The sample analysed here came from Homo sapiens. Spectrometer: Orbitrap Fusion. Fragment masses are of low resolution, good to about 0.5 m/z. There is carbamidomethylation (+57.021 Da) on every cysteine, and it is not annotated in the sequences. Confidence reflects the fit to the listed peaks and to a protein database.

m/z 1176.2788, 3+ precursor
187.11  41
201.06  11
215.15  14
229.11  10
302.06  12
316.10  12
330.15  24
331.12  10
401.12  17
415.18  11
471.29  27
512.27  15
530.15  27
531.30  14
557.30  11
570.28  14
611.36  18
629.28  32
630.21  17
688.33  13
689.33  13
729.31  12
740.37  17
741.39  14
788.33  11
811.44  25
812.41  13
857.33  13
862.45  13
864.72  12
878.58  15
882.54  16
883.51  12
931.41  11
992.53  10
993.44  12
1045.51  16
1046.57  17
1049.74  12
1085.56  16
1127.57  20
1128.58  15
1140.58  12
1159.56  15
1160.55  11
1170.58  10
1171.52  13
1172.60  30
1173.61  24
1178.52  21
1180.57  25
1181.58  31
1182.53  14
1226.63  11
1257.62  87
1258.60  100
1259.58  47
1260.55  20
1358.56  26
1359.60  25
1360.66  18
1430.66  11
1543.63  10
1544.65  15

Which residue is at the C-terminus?
That is lysine (K).

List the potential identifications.
TLDAEVVEK(+8.01)PAK(+8.01)EETVVENATPDYAAGLVSTQK(+8.01)
Est. probability: 99%

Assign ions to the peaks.
187.11 [a2] | 215.15 [b2] | 302.06 [a3] | 330.15 [b3] | 401.12 [b4] | 471.29 [y4] | 512.27 [b5-H2O] | 530.15 [b5] | 570.28 [y5] | 629.28 [b6] | 630.21 [b6 iso1] | 740.37 [y7] | 811.44 [y8] | 812.41 [y8 iso1] | 857.33 [b8] | 878.58 [b16++] | 882.54 [y9] | 883.51 [y9 iso1] | 992.53 [b18++] | 993.44 [b9] | 1045.51 [y10] | 1049.74 [b19++] | 1085.56 [b20++] | 1160.55 [y11] | 1170.58 [p-H2O+++] | 1257.62 [y12] | 1258.60 [y24-H2O++] | 1358.56 [y13 or b25++] | 1543.63 [y15]

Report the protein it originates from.
Negative elongation factor A (NELFA, Q9H3P2), residues 277 to 309.

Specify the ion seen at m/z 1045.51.
mz=1045.51; ion=y10; description=the last 10 residues (YAAGLVSTQK), charge 1+